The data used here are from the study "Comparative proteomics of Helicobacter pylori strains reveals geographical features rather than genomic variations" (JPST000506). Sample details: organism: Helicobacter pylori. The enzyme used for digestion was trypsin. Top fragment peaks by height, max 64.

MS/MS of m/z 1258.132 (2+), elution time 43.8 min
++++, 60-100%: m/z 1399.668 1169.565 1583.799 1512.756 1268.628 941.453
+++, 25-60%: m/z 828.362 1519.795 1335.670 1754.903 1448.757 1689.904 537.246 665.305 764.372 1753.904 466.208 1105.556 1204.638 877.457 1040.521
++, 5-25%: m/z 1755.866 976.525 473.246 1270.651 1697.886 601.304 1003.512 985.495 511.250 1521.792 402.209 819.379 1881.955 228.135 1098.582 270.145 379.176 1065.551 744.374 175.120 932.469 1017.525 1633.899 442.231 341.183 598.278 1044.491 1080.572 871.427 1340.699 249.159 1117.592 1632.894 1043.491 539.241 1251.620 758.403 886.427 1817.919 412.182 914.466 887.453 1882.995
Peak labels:
175.120	y1
379.176	y3
466.208	y4
537.246	y5
665.305	y6
828.362	y7
941.453	y8
1040.521	y9
1169.565	y10
1268.628	y11
1399.668	y12
1512.756	y13
1583.799	y14
1753.904	y16
877.457	y16^2+
1881.955	y17
819.379	b9
932.469	b10
1003.512	b11
402.209	y4-64
473.246	y5-64
601.304	y6-64
764.372	y7-64
976.525	y9-64
1204.638	y11-64
1251.620	y11-17
1335.670	y12-64
1448.757	y13-64
1519.795	y14-64
1689.904	y16-64
1105.556	y21-18^2+
270.145	b3-18
341.183	b4-18
442.231	b5-18
914.466	b10-18
985.495	b11-18
1098.582	b12-18
1754.903	y16 isotope
First choice: VSTATSSQGLALMVEVLYQASGM(ox)R (confident)
Formula: C106H179N29O37S2 | Matched intensity: 83% | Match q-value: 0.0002 | Order not fixed by the main ion series: V1-S7, G22-M23